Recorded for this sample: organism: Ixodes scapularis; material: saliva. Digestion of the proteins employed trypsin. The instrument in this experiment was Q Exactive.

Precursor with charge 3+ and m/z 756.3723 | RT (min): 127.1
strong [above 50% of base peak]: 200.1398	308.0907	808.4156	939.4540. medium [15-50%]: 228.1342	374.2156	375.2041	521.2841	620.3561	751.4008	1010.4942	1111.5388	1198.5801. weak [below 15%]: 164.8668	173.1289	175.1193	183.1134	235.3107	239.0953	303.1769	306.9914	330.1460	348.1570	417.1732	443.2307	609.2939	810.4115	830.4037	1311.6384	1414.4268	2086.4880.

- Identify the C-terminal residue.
  Arginine, written R.

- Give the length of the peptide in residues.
  It contains 21 residues.

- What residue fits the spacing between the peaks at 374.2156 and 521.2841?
  The peaks are 147.0685 apart, matching phenylalanine (F) with residue mass 147.0684.

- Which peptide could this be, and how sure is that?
  NIFFSPYSISTAMGMVFAGAR (almost certain)

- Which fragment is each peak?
  175.1193 [y1] | 200.1398 [a2] | 228.1342 [b2] | 303.1769 [y3] | 330.1460 [int(SPY-H2O)] | 348.1570 [int(SPY)] | 374.2156 [y4] | 375.2041 [b3] | 521.2841 [y5] | 620.3561 [y6] | 751.4008 [y7] | 808.4156 [y8] | 939.4540 [y9] | 1010.4942 [y10] | 1111.5388 [y11] | 1198.5801 [y12]